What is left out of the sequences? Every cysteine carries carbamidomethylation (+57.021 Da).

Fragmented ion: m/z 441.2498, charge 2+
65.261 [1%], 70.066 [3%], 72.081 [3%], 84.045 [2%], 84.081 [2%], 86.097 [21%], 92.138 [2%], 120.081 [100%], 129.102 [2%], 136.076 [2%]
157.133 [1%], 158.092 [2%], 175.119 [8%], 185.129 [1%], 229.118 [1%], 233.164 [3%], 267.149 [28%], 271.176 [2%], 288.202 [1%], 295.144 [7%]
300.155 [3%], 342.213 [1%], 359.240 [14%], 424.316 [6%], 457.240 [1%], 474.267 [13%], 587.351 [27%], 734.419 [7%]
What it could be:
1) FFIDALR, 99%
Modified residues: none; Elemental formula: C43H64N10O10; Precursor error: +4.9 ppm; Explained intensity: 91%; Backbone bonds with an ion: 6 of 6; Residues the ladder does not order: none
Identified fragments:
86.097	imm(L/I)
120.081	imm(F)
157.133	internal-AL-CO
158.092	y1-NH3
175.119	y1
185.129	internal-AL
229.118	internal-ID
267.149	a2
271.176	y2-NH3
288.202	y2
295.144	b2
300.155	internal-IDA
342.213	y3-NH3
359.240	y3
457.240	y4-NH3
474.267	y4
587.351	y5
734.419	y6

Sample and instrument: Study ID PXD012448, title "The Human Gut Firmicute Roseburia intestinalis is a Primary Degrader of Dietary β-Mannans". The biological source of the sample is Roseburia intestinalis L1-82. Sample conditions: strain: L1-82; genome: PRJNA30005; medium: YCFA with 0.5% glucose; time: mid-exponential phase. Proteins were subjected to digestion with trypsin. Acquired on Q Exactive with HCD.